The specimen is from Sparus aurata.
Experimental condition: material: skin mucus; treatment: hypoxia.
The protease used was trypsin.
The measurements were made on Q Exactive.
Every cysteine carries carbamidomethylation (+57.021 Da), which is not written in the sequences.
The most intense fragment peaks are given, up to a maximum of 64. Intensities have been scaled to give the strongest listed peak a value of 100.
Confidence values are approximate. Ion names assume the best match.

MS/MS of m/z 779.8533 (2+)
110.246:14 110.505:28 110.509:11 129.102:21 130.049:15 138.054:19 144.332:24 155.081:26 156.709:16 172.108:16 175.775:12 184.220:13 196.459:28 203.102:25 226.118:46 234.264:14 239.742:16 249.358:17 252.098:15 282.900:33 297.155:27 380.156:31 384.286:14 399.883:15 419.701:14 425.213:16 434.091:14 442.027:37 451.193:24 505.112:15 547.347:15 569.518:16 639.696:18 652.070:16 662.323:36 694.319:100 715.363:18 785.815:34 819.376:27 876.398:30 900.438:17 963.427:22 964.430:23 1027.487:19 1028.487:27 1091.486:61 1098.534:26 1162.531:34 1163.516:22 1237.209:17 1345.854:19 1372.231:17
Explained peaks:
y8	819.376
y9	876.398
y10	963.427
y12	1091.486
y13	1162.531
y16++	694.319
y12-CH4SO	1027.487
y16-CH4SO++	662.323
b3-NH3	252.098
b5-NH3	380.156
b6-NH3	451.193
int PGA	226.118
int PGAA	297.155
int PGAAGA	425.213
y10 isotope	964.430
Sequence: GNPGAAGASGPQGSM(+15.99)GAR
Probability correct: 0.90
Also possible: nothing close
Calculated mass: 1557.6954 Da; Mass error: -2.2 ppm; Share of listed intensity explained: 42%; From protein: Collagen, type I, alpha 2 (COL1A2, A0A671TPX8); Position in protein: 583-600; Organism: Sparus aurata